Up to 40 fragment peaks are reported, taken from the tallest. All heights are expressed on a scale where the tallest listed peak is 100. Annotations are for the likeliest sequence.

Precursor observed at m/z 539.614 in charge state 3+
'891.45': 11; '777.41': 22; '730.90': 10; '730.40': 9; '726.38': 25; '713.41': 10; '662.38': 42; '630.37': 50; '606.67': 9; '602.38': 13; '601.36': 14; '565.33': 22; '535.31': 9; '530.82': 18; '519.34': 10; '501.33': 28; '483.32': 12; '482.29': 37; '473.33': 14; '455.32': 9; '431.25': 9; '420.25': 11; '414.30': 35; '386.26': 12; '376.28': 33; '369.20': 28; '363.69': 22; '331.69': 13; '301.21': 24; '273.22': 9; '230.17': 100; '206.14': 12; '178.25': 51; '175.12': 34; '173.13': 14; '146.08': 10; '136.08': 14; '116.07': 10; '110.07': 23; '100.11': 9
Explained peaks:
* 110.07 = Imm-H
* 175.12 = y1
* 230.17 = cleaved tag
* 273.22 = a1
* 301.21 = b1
* 331.69 = y6-64^2
* 363.69 = y6^2
* 369.20 = y3
* 414.30 = b2
* 473.33 = a3
* 482.29 = y4
* 483.32 = b3-18
* 501.33 = b3
* 565.33 = y5-64
* 602.38 = a4
* 630.37 = b4
* 662.38 = y6-64
* 713.41 = b5-64
* 726.38 = y6
* 777.41 = b5
* 891.45 = b6
Proposed peptides:
1. (+229.16)-ALSEM(+15.99)NPM(+15.99)LGHR - 0.99
Modified residues: a TMT 6/10/11-plex tag on the N-terminus, oxidation on M5 and oxidation on M8
Elemental formula: C64[13C]4H114N19[15N]O21S2
Calculated mass: 1615.8013 Da
Matched intensity: 68%
Backbone bonds with an ion: 9 of 11
Precursor neutral mass: 1615.820 Da
Order taken from the database: P7-M8, G10-H11

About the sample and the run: Species of origin: Desulfitobacterium hafniense DCB-2. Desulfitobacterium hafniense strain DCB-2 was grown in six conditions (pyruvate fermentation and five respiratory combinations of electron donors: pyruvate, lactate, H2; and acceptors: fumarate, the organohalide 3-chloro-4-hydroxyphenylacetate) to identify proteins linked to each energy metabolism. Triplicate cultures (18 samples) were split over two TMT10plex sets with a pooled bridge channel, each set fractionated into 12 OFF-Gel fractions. Experimental condition: strain: DCB-2; material: cells; extract: OFF-Gel peptide fraction; fraction: 11. Protein cleavage by trypsin. The mass spectrometer used was Orbitrap Fusion Lumos, with HCD as the fragmentation method.